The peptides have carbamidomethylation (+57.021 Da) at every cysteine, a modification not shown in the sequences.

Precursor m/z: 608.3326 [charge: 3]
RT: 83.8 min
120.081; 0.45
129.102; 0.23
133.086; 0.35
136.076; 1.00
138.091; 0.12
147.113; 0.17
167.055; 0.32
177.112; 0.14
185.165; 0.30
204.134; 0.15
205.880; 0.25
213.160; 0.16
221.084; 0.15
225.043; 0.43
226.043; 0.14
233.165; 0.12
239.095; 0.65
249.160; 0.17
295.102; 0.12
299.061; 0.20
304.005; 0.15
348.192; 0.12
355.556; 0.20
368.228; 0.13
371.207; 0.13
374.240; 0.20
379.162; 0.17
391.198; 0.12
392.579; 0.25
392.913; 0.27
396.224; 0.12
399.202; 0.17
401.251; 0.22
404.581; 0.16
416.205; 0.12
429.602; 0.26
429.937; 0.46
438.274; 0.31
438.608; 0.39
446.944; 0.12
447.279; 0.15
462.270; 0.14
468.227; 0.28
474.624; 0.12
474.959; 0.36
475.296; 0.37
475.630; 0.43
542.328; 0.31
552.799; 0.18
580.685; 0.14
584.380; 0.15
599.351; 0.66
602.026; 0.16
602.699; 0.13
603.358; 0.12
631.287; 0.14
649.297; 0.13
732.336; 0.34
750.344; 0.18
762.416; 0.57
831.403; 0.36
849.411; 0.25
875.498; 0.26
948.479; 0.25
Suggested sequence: PGPFSYTVVLYGPAGLGK, probability 99%
Modifications: none
Elemental formula: C88H131N19O23
Calculated mass: 1821.9665 Da
Precursor mass error: +5.2 ppm
Explained intensity: 40%
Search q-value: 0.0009
Source protein: NACHT, LRR and PYD domains-containing protein 2 (NLRP2, Q9NX02)
Neutral mass: 1821.976 Da
Order taken from the database: P1-F4, S5-Y6, P13-A14, G15-L16
Labelled peaks: [(136.076, "immonium Y"), (599.351, "y7"), (762.416, "y8"), (120.081, "immonium F"), (831.403, "b8-H2O"), (732.336, "b7-H2O"), (542.328, "y6"), (468.227, "b5-H2O"), (875.498, "y9"), (849.411, "b8"), (948.479, "b9"), (129.102, "y1-H2O"), (374.240, "y4"), (750.344, "b7"), (399.202, "b4"), (147.113, "y1"), (204.134, "y2"), (631.287, "b6-H2O"), (371.207, "a4"), (649.297, "b6"), (396.224, "int. PAGLG")]

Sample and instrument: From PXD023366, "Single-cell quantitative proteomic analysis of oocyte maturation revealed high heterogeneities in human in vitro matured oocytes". The analysed material came from Homo sapiens. Sample details: material: oocyte (single cell); time: metaphase II; treatment: in vitro maturation. Enzymatic digestion was performed using trypsin. Instrument used: Q Exactive HF. Fragmentation used: HCD.